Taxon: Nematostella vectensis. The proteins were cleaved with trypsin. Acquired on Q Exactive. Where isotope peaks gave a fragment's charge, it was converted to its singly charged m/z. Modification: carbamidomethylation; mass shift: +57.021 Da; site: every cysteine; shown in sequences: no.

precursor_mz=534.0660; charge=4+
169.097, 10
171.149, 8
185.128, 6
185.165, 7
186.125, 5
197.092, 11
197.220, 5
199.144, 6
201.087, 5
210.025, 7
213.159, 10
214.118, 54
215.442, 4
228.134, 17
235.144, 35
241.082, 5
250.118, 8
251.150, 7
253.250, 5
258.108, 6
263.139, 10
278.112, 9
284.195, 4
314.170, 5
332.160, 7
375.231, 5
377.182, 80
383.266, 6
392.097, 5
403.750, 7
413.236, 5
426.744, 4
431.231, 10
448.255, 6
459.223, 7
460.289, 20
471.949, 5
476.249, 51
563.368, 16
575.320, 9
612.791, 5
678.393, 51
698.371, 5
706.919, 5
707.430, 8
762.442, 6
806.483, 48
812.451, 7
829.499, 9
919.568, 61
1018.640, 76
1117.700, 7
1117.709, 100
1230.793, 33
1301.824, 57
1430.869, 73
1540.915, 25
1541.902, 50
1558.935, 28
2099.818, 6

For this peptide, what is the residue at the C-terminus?
Lysine [K].

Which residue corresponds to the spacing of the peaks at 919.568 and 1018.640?
Taking the difference yields 99.072, in agreement with valine (V), residue mass 99.068.

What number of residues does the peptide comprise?
It contains 18 residues.

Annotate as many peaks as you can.
y4 (563.368); y5 (678.393); y6 (806.483); y6^2+ (403.750); y7 (919.568); y7^2+ (460.289); y8 (1018.640); y9 (1117.709); y10 (1230.793); y11 (1301.824); y12 (1430.869); y13 (1558.935); y14^2+ (829.499); b2 (214.118); b3 (377.182); b4 (476.249); b5 (575.320); y12-NH3^2+ (707.430); y13-H2O (1540.915); y13-NH3 (1541.902); b2-NH3 (197.092); b4-NH3 (459.223); a2 (186.125); a4 (448.255); int VV-CO (171.149); int AI (185.128); int IV-CO (185.165); int VV (199.144); int EA (201.087); int IV (213.159); int VQ (228.134); int YV-CO (235.144); int NY-CO (250.118); int QE (258.108); int YV (263.139); int NY (278.112); int AIV (284.195); int EAI (314.170); int AIVV (383.266); int EAIV (413.236)

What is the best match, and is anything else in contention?
- VNYVVQEAIVVIKDIFRK | confident, 99%